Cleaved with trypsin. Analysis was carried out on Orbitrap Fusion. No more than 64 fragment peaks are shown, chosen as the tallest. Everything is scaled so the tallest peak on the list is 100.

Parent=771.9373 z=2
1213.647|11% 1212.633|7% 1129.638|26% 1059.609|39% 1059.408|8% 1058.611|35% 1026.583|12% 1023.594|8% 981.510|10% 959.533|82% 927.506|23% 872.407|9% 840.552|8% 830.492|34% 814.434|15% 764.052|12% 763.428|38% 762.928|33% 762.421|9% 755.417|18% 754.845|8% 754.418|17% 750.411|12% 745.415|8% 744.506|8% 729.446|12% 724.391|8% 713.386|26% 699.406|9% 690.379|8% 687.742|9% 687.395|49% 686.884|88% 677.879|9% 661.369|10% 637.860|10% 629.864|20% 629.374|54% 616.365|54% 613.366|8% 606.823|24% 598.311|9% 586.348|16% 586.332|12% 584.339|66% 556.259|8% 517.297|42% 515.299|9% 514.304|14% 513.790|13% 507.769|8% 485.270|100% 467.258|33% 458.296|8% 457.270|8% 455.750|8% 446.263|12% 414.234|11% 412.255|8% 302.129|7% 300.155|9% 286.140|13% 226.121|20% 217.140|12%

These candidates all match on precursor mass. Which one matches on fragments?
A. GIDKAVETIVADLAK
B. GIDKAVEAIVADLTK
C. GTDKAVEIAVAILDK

A.

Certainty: 0.99
Peak identities:
286.14: b3+
300.16: internal AVE
414.23: b4+
446.26: y4+
455.75: b9-NH3++
467.26: b5-H2O+
485.27: b5+
513.79: b10++
517.30: y5+
584.34: b6+
598.31: b12-NH3++
606.82: b12++
616.37: y6+
629.37: y12++
677.88: y13-H2O++
686.88: y13++
690.38: b14-NH3++
713.39: b7+
729.45: y7+
762.93: prec-H2O++
763.43: prec-NH3++
814.43: b8+
830.49: y8+
927.51: b9+
959.53: y9+
1026.58: b10+
1058.61: y10+
1059.61: y10+ isotope
1129.64: y11+
1212.63: b12+